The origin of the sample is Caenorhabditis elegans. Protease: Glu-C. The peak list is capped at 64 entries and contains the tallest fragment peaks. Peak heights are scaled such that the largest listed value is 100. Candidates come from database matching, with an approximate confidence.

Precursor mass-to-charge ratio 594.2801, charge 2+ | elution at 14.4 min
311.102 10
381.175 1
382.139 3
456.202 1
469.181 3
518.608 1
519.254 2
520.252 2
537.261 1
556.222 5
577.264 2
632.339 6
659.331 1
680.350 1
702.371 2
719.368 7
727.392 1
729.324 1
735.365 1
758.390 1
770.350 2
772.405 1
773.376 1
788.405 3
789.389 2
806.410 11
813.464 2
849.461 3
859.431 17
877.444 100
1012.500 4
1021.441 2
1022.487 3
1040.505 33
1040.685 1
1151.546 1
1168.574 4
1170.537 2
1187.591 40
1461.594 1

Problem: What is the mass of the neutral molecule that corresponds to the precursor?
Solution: First m/z − 1.00728, then × 2: 1186.546 Da.

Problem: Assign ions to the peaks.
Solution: b4 (519.254); y5 (556.222); b5 (632.339); b6 (719.368); b7-H2O (788.405); b7-NH3 (789.389); b7 (806.410); b8-H2O (859.431); b8 (877.444); b9-H2O (1022.487); b9 (1040.505)

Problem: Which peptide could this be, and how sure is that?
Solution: KFQDLSSAYE
Assignment confidence: 99%

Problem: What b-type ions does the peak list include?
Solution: b4, b5, b6, b7, b8 and b9.

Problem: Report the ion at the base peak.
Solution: That peak, m/z 877.444, is b8: the first 8 residues (KFQDLSSA), charge 1+.

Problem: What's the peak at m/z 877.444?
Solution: That peak, m/z 877.444, is b8: the first 8 residues (KFQDLSSA), charge 1+.